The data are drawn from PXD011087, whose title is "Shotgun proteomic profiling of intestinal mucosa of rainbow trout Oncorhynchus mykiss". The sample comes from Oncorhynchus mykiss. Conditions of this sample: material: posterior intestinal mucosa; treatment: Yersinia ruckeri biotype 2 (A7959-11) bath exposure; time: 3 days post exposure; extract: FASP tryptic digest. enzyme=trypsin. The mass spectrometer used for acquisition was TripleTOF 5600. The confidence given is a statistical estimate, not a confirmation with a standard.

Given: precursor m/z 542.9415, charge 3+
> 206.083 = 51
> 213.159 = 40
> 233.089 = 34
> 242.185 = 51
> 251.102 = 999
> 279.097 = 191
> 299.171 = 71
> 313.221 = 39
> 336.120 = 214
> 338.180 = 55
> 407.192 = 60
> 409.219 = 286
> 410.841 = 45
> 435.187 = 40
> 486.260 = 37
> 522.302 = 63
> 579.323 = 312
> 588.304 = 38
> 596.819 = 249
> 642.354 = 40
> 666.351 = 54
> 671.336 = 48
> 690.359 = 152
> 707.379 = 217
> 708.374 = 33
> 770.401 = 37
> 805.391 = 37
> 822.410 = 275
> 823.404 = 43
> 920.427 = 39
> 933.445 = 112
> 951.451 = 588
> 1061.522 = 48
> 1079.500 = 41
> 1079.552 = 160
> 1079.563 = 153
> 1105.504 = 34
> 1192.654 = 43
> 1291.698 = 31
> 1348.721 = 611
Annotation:
m/z 338.180: y2 +YR
m/z 409.219: y3 +A
m/z 522.302: y4 +I
m/z 579.323: y5 +G
m/z 707.379: y6 +Q
m/z 822.410: y7 +D
m/z 951.451: y8 +E
m/z 1079.552: y9 +K
m/z 596.819: y10++ +L
m/z 1291.698: y11 +V
m/z 1348.721: y12 +G
m/z 279.097: b2 +DY
m/z 336.120: b3 +G
m/z 435.187: b4 +V
m/z 920.427: b8
m/z 1105.504: b10 +QG
m/z 690.359: y6-NH3
m/z 805.391: y7-NH3
m/z 933.445: y8-H2O
m/z 1061.522: y9-H2O
m/z 588.304: y10-NH3++
m/z 666.351: y12-NH3++
m/z 251.102: a2
m/z 407.192: a4
m/z 213.159: int VL
m/z 242.185: int LK
m/z 299.171: int QGI
Peptide call: DYGVLKEDQGIAYR, probability 0.99
Theoretical neutral mass: 1625.8049 Da | Matched intensity: 89% | Cleavages seen: 11 of 13 | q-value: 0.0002 | Precursor neutral mass: 1625.803 Da | Stretches of unproven order: D1-Y2, Y13-R14